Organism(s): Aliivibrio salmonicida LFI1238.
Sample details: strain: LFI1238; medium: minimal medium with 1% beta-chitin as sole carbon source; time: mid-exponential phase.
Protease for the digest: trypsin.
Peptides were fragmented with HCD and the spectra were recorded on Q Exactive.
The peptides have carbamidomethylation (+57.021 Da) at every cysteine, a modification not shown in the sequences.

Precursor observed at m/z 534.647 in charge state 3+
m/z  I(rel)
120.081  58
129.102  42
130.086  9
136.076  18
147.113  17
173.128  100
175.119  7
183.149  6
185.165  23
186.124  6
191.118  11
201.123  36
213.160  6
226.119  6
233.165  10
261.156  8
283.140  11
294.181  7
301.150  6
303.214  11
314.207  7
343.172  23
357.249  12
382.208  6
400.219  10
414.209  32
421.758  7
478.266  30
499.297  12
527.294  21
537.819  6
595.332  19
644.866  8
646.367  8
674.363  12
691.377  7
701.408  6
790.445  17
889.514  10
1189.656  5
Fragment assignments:
a2	173.128
imm. F	120.081
y1-H2O	129.102
b2	201.123
y4	478.266
LV-CO internal	185.165
y11²⁺	595.332
y7	790.445
y1	147.113
VN[Deamidated]GK internal	400.219
y8	889.514
y1-NH3	130.086
y12²⁺	644.866
b13-NH3²⁺	646.367
y2	294.181
y6	691.377
b3	314.207
y13²⁺	701.408
N[Deamidated]GK internal	301.150
LV internal	213.160
y10²⁺	537.819
GK internal	186.124
y11	1189.656
Proposed peptide: SILVN[Deamidated]GKVVNVPSFK
P(correct): 0.99
Explained intensity: 68%
Bond coverage: 10 of 14
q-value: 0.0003
Protein match: Small ribosomal subunit protein uS4 (rpsD, B6EPU8)
Protein's organism: Aliivibrio salmonicida
Observed mass: 1600.919 Da
Residues the ladder does not order: S1-I2, G6-K7, N10-V11, P12-S13